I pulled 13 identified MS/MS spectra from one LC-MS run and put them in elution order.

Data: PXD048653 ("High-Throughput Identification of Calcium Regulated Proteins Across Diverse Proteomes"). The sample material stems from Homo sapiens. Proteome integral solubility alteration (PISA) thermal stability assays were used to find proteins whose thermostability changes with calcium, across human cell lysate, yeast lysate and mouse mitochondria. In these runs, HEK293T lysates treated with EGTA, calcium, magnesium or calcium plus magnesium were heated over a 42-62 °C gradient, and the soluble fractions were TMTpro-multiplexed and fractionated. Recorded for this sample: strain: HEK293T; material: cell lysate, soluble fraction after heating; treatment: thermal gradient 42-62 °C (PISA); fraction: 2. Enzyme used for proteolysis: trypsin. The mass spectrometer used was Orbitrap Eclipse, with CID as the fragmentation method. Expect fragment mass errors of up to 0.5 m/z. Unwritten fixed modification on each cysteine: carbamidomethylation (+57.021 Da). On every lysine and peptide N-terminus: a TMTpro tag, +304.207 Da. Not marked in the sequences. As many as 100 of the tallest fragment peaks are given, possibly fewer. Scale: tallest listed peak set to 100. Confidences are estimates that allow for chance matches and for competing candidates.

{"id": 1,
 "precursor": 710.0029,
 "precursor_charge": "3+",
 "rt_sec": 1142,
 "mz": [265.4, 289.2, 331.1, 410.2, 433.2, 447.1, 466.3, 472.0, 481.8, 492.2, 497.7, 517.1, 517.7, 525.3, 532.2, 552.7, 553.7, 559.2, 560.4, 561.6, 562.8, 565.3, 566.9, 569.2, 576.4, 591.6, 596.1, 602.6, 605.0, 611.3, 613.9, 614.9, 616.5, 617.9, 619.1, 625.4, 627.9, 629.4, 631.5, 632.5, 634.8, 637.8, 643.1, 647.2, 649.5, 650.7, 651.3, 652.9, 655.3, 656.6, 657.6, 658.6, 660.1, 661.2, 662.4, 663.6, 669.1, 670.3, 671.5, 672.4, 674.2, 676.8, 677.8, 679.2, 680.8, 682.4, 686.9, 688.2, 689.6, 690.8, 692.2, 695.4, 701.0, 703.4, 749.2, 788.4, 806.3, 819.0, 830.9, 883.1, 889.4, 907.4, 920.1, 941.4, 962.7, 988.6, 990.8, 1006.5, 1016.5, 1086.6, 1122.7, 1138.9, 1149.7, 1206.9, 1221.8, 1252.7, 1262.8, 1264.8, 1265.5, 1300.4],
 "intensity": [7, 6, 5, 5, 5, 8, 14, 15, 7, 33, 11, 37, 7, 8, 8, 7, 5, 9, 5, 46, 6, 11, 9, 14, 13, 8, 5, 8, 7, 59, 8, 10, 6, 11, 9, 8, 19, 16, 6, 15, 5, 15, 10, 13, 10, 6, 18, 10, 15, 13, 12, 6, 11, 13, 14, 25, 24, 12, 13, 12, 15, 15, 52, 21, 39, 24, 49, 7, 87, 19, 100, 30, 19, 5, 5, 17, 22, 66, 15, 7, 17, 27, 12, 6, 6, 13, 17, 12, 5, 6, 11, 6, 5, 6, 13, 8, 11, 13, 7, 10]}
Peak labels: 819.0 = b14^2+ | 611.3 = b10^2+ | 561.6 = b9^2+ | 492.2 = y4 | 907.4 = y8 | 806.3 = y7 or b5 | 889.4 = y8-H2O | 788.4 = b5-H2O or y7-H2O | 1221.8 = b10 | 1006.5 = y9 | 920.1 = b16^2+ | 1122.7 = b9 | 652.9 = b11-H2O^2+ or y13-H2O^2+ | 749.2 = b4
Proposed peptide: EEVSGSSAAVTENADSDR [high, 90%]
Formula: C78[13C]7H139N23[15N]2O38
Calculated monoisotopic mass: 2126.9888 Da
Intensity explained: 22%
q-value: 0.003
Measured neutral mass: 2126.987 Da

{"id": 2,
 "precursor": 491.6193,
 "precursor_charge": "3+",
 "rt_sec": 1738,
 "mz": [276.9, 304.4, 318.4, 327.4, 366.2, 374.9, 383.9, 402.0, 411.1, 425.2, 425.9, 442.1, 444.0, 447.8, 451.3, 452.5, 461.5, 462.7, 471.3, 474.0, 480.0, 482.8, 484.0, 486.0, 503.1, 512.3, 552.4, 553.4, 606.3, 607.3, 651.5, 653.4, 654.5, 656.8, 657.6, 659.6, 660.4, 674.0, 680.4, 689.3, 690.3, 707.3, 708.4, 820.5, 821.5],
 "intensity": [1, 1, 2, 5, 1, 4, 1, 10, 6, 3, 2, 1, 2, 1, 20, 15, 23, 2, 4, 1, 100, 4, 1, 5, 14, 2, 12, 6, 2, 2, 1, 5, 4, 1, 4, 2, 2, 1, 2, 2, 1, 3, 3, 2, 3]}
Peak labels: 461.5 = b6^2+ | 451.3 = y1 | 503.1 = b7-H2O^2+ | 552.4 = y2 | 402.0 = b5-H2O^2+ | 653.4 = y3 | 707.3 = b4 | 425.2 = y5-H2O^2+ | 606.3 = b3
Proposed peptide: DGETLTTK [very high, 98%]
Formula: C51[13C]14H111N11[15N]4O22
Calculated monoisotopic mass: 1471.8379 Da
Intensity explained: 31%
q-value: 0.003
Measured neutral mass: 1471.836 Da

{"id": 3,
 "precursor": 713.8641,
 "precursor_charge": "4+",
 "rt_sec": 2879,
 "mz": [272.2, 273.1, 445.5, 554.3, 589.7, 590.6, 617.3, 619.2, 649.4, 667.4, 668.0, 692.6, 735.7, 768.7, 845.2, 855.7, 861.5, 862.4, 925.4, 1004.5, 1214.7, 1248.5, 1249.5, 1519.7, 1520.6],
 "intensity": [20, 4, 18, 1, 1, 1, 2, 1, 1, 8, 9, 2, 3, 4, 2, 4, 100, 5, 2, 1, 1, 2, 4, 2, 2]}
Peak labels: 861.5 = b16^3+ | 272.2 = y2 | 445.5 = y7-H2O^2+ or b6^3+ | 667.4 = b6^2+ | 768.7 = b14^3+ | 735.7 = b13^3+ | 845.2 = b9^2+ | 617.3 = b10^3+ | 1520.6 = y12 M+1 | 692.6 = b12^3+ | 1519.7 = y12 | 649.4 = y5 | 1004.5 = y8
Proposed peptide: VRKPEDPEECPEEVYDPR [high, 90%]
Formula: C111[13C]14H196N28[15N]4O41S
Calculated monoisotopic mass: 2851.4308 Da
Intensity explained: 83%
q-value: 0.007
Measured neutral mass: 2851.427 Da

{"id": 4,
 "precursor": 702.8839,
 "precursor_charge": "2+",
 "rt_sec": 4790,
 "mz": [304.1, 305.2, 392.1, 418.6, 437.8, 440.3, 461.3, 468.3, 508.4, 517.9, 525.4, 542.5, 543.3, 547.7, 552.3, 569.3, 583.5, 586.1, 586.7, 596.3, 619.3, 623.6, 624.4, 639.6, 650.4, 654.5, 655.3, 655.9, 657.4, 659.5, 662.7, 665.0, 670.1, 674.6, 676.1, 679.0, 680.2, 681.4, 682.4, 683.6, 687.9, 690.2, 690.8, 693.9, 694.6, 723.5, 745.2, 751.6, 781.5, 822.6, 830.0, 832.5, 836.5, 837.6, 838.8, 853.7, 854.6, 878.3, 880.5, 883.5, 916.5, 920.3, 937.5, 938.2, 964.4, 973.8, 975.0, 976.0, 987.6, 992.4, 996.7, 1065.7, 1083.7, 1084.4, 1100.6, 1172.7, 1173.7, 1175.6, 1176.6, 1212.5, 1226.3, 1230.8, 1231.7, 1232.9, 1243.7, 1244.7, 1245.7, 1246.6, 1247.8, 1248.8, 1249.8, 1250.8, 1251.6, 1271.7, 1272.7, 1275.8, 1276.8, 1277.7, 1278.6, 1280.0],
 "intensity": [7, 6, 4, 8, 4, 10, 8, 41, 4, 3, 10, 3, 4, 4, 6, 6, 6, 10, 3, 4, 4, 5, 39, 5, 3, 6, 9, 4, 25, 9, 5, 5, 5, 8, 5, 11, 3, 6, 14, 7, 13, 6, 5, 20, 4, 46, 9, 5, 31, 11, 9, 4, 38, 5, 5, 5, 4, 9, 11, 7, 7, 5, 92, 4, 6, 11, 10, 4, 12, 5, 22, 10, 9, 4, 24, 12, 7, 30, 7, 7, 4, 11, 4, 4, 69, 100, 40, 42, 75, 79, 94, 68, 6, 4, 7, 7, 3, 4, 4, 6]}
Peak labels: 937.5 = y8 | 723.5 = b4 | 468.3 = b1 | 624.4 = b3 | 836.5 = b5 | 781.5 = y6 | 996.7 = b6 | 693.9 = parent-H2O^2+ | 682.4 = y5 | 880.5 = y7 | 1230.8 = b8 | 525.4 = b2 | 440.3 = a1 | 1065.7 = b7-H2O | 1083.7 = b7 | 683.6 = y5 M+1 | 569.3 = y4 | 552.3 = y4-NH3 | 837.6 = b5 M+1 | 596.3 = a3 | 1231.7 = b8 M+1
Proposed peptide: YGVVICSFR [very high, 99%]
Formula: C58[13C]7H102N14[15N]2O16S
Calculated monoisotopic mass: 1403.7556 Da
Intensity explained: 29%
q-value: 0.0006
Measured neutral mass: 1403.753 Da

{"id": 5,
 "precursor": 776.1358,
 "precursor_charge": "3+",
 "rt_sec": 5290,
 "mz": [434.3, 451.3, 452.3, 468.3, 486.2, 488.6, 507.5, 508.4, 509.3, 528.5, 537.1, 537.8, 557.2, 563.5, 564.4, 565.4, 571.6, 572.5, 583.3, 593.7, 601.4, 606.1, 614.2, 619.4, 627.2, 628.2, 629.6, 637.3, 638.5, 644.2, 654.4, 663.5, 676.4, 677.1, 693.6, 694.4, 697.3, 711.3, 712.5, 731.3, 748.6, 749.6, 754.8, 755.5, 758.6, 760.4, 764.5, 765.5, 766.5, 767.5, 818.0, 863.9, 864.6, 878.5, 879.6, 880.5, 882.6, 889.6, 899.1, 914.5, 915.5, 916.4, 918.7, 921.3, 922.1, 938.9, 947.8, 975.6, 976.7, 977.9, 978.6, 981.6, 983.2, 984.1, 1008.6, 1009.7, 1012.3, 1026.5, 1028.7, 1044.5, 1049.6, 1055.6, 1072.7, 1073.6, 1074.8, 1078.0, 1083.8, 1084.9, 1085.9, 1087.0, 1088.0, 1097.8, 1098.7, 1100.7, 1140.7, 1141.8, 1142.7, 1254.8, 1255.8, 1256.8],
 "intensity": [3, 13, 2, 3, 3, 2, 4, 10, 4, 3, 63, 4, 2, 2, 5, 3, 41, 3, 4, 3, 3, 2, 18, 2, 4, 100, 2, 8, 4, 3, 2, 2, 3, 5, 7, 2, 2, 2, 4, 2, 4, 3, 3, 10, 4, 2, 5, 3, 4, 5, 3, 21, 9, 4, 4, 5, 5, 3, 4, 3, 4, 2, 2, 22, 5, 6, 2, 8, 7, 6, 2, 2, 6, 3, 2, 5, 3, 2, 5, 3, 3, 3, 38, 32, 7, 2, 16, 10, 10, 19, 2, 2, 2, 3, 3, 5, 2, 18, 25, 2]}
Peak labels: 628.2 = b5^2+ | 537.1 = y7^2+ | 571.6 = b4^2+ | 1072.7 = y7 | 1073.6 = y7 M+1 | 1254.8 = b5 | 451.3 = y1 | 975.6 = y6 | 764.5 = y4 | 1141.8 = b4 | 564.4 = y2 | 878.5 = y5 | 765.5 = y4 M+1 | 1142.7 = b4 M+1 | 452.3 = y1 M+1
Proposed peptide: EKFQIPPNAELK [very high, 99%]
Formula: C89[13C]21H179N19[15N]6O28
Calculated monoisotopic mass: 2325.3878 Da
Intensity explained: 45%
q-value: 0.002
Measured neutral mass: 2325.386 Da

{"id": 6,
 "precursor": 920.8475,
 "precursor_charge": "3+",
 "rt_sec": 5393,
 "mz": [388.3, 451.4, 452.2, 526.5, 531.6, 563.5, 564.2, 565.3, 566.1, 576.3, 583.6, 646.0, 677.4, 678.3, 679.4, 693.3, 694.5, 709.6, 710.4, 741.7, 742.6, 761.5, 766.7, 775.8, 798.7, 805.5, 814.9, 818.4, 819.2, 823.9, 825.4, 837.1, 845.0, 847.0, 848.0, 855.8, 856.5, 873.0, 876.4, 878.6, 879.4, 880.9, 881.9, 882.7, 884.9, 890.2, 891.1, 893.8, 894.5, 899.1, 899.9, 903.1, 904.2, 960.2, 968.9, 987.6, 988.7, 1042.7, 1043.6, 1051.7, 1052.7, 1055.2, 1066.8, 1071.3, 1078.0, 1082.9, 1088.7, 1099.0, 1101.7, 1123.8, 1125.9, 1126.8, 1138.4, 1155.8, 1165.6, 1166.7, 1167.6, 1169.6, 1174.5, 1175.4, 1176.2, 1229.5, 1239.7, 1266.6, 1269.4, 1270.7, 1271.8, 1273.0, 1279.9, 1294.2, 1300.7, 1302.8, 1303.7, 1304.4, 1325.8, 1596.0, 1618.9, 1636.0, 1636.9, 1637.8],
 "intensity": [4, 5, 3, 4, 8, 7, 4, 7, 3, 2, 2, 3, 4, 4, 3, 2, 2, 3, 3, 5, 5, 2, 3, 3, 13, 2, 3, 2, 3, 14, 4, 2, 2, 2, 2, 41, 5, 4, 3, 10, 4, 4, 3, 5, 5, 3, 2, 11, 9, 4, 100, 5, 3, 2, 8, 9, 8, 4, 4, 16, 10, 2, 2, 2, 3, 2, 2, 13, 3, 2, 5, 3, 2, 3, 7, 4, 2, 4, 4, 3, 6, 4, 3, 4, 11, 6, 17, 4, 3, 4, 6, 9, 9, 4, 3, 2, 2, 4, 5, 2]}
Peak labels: 855.8 = b9^2+ | 1051.7 = y6 | 798.7 = b8^2+ | 1099.0 = b13^2+ | 1052.7 = y6 M+1 | 968.9 = b11^2+ | 1165.6 = y7 | 565.3 = y2 | 451.4 = y1 | 825.4 = y4 | 1636.0 = y11 | 1166.7 = y7 M+1 | 566.1 = y2 M+1 | 1596.0 = b8 | 693.3 = b3
Proposed peptide: M(ox)QLKPMEINPEM(ox)LNK [very high, 99%]
Formula: C102[13C]21H209N23[15N]6O34S3
Calculated monoisotopic mass: 2759.5206 Da
Intensity explained: 23%
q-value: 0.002
Measured neutral mass: 2759.521 Da

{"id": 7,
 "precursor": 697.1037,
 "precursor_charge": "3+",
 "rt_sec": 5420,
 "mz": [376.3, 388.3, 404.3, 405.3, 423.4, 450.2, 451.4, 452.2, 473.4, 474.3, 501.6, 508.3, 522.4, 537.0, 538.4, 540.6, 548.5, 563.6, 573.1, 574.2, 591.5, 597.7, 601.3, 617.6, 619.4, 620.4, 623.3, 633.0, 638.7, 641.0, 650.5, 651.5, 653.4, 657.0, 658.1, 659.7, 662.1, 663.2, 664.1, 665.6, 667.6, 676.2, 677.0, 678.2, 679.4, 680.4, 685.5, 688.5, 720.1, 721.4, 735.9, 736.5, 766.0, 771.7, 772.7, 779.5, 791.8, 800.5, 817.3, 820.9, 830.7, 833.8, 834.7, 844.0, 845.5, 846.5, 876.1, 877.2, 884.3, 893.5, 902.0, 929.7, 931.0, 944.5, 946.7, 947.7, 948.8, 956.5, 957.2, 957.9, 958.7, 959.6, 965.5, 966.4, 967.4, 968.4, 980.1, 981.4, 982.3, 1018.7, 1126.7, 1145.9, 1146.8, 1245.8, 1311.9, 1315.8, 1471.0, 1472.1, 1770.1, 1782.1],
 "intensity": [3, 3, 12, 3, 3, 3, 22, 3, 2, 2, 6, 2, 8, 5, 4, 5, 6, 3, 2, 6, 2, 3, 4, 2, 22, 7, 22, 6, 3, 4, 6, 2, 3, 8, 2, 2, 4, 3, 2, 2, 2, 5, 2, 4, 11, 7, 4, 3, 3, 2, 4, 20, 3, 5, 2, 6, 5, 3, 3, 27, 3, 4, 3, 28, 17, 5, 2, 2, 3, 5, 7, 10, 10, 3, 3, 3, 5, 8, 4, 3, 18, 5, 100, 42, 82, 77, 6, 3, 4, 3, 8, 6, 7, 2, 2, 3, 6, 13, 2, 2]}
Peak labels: 844.0 = y13^2+ | 619.4 = b3 | 623.3 = y9^2+ | 845.5 = b5 | 404.3 = b1 | 929.7 = y5-NH3 | 1126.7 = b9-NH3 | 620.4 = b3 M+1 | 1471.0 = y11 | 1145.9 = y8 | 846.5 = b5 M+1 | 376.3 = a1 | 946.7 = y5 | 405.3 = b1 M+1 | 944.5 = b6
Proposed peptide: VSQPEVGAAIKIIR [very high, 99%]
Formula: C82[13C]14H167N21[15N]4O25
Calculated monoisotopic mass: 2088.2916 Da
Intensity explained: 18%
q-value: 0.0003
Measured neutral mass: 2088.289 Da

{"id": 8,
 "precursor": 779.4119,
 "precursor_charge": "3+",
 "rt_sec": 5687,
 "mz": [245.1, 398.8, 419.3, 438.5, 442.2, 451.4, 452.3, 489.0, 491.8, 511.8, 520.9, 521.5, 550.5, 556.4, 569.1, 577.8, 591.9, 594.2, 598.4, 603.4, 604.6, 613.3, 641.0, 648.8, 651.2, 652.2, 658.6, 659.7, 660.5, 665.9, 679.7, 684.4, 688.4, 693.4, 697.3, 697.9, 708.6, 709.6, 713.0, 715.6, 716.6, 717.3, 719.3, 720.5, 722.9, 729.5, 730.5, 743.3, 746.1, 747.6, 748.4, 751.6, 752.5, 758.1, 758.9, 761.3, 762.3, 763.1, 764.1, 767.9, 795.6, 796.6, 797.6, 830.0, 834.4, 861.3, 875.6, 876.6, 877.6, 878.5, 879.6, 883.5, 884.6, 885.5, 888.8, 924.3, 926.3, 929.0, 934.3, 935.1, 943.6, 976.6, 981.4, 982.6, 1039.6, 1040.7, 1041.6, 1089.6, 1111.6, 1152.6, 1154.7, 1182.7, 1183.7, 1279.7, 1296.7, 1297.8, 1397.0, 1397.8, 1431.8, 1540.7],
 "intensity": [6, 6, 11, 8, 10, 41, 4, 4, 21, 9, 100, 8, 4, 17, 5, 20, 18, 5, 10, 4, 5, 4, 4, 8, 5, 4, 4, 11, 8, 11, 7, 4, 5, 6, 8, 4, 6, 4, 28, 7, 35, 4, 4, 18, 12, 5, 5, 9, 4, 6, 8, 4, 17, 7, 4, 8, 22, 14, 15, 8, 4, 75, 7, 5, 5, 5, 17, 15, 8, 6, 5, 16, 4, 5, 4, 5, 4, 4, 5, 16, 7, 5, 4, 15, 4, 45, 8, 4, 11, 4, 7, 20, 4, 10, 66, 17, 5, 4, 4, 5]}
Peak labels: 520.9 = y6^2+ | 796.6 = y4 | 1296.7 = b9 | 1040.7 = y6 | 451.4 = y1 | 491.8 = b6^2+ | 577.8 = y7^2+ | 1182.7 = b8 | 720.5 = b4 | 591.9 = b8^2+ | 556.4 = b7^2+ or b3-NH3 | 1297.8 = b9 M+1 | 883.5 = b5 | 982.6 = b6 | 1111.6 = b7 | 419.3 = b1 | 1279.7 = b9-NH3 | 598.4 = y2 | 1041.6 = y6 M+1 | 648.8 = b9^2+ | 697.3 = b10^2+ | 943.6 = y5 | 1154.7 = y7 | 797.6 = y4 M+1 | 398.8 = y4^2+ | 1540.7 = b11 | 688.4 = b10-H2O^2+ | 613.3 = y8^2+ | 884.6 = b5 M+1 | 1183.7 = b8 M+1 | 452.3 = y1 M+1
Proposed peptide: NPGFYVEANPM(ox)PTFK [very high, 99%]
Formula: C96[13C]14H164N20[15N]4O29S
Calculated monoisotopic mass: 2335.2168 Da
Intensity explained: 54%
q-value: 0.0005
Measured neutral mass: 2335.214 Da

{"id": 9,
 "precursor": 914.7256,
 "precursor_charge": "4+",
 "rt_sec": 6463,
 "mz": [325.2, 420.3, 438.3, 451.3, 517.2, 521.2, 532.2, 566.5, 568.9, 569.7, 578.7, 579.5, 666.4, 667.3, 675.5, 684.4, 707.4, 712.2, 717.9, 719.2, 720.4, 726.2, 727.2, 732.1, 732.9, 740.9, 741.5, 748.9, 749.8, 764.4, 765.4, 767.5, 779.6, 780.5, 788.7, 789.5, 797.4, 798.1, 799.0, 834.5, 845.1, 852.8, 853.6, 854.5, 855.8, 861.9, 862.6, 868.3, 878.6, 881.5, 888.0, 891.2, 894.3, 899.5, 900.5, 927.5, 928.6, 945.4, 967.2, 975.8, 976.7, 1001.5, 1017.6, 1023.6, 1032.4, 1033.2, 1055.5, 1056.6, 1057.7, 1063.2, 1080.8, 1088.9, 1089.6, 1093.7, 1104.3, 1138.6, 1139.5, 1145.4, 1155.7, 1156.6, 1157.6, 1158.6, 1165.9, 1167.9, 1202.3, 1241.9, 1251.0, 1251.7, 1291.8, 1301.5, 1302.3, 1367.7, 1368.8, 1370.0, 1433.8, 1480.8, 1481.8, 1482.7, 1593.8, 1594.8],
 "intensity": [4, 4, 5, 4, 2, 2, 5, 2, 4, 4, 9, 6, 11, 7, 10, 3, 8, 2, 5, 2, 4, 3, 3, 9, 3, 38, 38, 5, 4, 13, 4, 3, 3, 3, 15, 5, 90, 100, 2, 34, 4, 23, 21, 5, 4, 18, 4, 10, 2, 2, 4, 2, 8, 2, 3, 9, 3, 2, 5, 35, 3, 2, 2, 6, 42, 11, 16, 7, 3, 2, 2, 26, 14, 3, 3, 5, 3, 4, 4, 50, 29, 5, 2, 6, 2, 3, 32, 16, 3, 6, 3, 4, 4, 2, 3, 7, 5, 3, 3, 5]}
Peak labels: 797.4 = y12^2+ or b12^2+ | 1156.6 = b8 | 1032.4 = y16^2+ or b16^2+ | 740.9 = b11^2+ | 975.8 = y15^2+ | 834.5 = y20^3+ | 1251.0 = y20^2+ | 1157.6 = b8 M+1 | 1088.9 = y17^2+ | 861.9 = y21-H2O^3+ or y13^2+ | 1251.7 = y8-NH3 | 1055.5 = b7 | 764.4 = b5 | 868.3 = y21^3+ | 675.5 = y3 | 927.5 = b6 | 707.4 = b4 | 1056.6 = b7 M+1 | 1480.8 = b11 | 1481.8 = b11 M+1 | 451.3 = y1 | 765.4 = b5 M+1 | 420.3 = b1 | 1367.7 = b10 | 928.6 = b6 M+1 | 1433.8 = b24^2+ | 1202.3 = y19^2+ | 521.2 = b2
Proposed peptide: DTGEGYQTPNIILDIQPGGNHVIEDSHK [very high, 99%]
Formula: C147[13C]14H253N39[15N]4O53
Calculated monoisotopic mass: 3654.8775 Da
Intensity explained: 52%
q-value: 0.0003
Measured neutral mass: 3654.873 Da

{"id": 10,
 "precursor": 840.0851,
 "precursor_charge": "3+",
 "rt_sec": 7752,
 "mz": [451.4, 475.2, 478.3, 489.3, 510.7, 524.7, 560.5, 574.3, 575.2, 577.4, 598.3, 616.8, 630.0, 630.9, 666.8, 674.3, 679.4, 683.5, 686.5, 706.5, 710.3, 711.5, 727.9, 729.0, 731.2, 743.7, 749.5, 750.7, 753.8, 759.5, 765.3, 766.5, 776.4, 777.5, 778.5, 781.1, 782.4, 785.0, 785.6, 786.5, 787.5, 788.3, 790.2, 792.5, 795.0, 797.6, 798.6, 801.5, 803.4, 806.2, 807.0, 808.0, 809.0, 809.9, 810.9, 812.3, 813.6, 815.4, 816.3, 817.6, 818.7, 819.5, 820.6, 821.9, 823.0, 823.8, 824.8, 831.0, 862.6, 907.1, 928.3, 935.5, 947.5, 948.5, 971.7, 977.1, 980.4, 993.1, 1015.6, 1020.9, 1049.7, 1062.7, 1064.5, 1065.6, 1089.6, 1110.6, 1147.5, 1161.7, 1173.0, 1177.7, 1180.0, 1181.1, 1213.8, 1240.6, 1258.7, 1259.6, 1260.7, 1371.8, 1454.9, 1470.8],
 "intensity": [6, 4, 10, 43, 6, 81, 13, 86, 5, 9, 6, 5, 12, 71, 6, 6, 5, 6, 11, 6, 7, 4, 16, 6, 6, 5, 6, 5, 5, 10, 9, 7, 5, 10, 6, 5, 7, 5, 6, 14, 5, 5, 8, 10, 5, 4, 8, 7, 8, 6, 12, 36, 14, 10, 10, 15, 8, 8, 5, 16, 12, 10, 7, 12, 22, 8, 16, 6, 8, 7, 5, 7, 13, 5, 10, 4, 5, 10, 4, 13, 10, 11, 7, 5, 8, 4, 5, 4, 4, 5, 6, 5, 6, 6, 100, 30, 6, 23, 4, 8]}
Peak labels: 1258.7 = y12 | 574.3 = b7^2+ | 524.7 = b6^2+ | 630.9 = b8^2+ | 489.3 = b5^2+ | 1259.6 = y12 M+1 | 1371.8 = y13 | 786.5 = b11^2+ | 560.5 = y16^3+ | 947.5 = y9 | 630.0 = y12^2+ | 1062.7 = y10 | 686.5 = y13^2+ | 993.1 = b16^2+ | 777.5 = b11-H2O^2+ | 1470.8 = y14 | 801.5 = y7-H2O | 683.5 = a3 | 1147.5 = b7 | 948.5 = y9 M+1 | 1161.7 = y11
Proposed peptide: DCMEHAVLPVDGATLAEVMR [very high, 99%]
Formula: C100[13C]7H177N27[15N]2O34S3
Calculated monoisotopic mass: 2517.2350 Da
Intensity explained: 48%
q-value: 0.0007
Measured neutral mass: 2517.233 Da

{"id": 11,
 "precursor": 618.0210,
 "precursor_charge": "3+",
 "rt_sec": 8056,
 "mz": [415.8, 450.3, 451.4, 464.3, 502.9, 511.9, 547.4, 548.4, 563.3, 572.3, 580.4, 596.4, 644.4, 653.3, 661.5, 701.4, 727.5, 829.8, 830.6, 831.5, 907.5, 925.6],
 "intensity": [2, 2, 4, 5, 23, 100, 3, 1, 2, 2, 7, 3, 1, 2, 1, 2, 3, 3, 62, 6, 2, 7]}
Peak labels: 511.9 = y6^2+ | 830.6 = b4 | 502.9 = y6-H2O^2+ | 925.6 = y5 | 580.4 = y2 | 831.5 = b4 M+1 | 464.3 = b5^2+ | 451.4 = y1 | 547.4 = b2 | 727.5 = y3 | 907.5 = y5-H2O | 548.4 = b2 M+1 | 644.4 = b3
Proposed peptide: ELPWPPTFEK [very high, 99%]
Formula: C77[13C]14H136N14[15N]4O22
Calculated monoisotopic mass: 1851.0428 Da
Intensity explained: 92%
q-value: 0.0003
Measured neutral mass: 1851.041 Da

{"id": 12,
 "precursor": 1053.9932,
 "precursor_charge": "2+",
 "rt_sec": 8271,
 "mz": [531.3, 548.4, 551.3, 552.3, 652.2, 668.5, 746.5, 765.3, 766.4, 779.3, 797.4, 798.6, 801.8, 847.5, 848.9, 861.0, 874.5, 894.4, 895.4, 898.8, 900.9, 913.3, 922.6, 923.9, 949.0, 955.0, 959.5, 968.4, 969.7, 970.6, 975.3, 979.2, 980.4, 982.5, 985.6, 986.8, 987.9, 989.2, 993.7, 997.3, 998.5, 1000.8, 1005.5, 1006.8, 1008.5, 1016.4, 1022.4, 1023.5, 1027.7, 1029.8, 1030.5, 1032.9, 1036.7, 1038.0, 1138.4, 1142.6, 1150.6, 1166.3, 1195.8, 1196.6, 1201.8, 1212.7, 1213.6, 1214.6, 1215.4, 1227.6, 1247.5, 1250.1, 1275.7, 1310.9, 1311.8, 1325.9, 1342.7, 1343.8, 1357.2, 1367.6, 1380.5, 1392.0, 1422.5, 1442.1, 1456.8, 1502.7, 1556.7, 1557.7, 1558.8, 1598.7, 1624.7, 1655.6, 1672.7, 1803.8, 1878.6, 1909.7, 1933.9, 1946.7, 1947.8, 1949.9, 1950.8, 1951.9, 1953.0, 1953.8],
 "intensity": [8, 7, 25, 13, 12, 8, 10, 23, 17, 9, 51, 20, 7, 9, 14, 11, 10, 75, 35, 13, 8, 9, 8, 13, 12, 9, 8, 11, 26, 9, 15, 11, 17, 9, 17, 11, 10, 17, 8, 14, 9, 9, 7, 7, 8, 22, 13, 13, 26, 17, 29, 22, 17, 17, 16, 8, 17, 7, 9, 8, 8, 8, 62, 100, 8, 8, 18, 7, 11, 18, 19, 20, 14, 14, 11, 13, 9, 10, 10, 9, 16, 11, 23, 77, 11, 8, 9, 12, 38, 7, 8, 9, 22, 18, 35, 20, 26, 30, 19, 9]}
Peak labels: 894.4 = b5 | 1213.6 = y11 | 797.4 = y7 | 895.4 = b5 M+1 | 551.3 = b2 | 1556.7 = y14 | 765.3 = b4 | 1342.7 = y12 | 1343.8 = y12 M+1 | 652.2 = b3
Proposed peptide: MDTLEPFGDEFSGMAR [very high, 99%]
Formula: C85[13C]7H140N20[15N]2O30S2
Calculated monoisotopic mass: 2105.9723 Da
Intensity explained: 20%
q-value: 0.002
Measured neutral mass: 2105.972 Da

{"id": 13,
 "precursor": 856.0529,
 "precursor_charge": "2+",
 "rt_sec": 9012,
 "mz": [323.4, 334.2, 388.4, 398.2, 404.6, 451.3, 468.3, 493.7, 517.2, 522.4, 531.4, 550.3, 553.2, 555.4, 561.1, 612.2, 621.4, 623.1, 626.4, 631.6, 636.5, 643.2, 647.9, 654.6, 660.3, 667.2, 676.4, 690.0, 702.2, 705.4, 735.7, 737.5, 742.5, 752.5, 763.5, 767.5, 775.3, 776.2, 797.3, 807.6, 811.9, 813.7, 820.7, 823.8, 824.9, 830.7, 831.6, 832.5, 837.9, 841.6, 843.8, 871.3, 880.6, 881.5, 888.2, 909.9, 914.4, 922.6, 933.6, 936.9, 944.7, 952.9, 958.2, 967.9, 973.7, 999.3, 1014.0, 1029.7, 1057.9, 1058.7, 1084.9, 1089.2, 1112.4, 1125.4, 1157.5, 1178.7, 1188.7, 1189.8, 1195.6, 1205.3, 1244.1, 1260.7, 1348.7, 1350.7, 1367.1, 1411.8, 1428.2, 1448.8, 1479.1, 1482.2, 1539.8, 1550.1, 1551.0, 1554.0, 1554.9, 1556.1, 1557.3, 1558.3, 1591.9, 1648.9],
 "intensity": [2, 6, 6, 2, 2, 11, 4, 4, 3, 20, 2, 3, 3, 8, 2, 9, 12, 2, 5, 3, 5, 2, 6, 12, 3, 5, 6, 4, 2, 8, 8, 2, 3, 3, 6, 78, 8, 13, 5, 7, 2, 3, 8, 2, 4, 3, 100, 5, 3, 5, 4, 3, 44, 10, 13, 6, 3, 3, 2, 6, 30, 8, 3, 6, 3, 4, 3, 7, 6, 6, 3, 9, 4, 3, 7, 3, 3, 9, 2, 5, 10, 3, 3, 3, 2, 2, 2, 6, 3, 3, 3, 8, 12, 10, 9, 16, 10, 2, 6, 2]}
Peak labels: 831.6 = y5 | 767.5 = b4 | 880.6 = b5 | 944.7 = y6 | 522.4 = y2 | 621.4 = y3 | 654.6 = b3 | 451.3 = y1 | 881.5 = b5 M+1 | 1189.8 = b8 | 555.4 = b2 | 1057.9 = y7 | 636.5 = b3-H2O | 832.5 = y5 M+1 | 626.4 = a3 | 468.3 = b1
Proposed peptide: YSVLLPLVAK [very high, 99%]
Formula: C70[13C]14H141N13[15N]4O19
Calculated monoisotopic mass: 1710.0941 Da
Intensity explained: 47%
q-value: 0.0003
Measured neutral mass: 1710.091 Da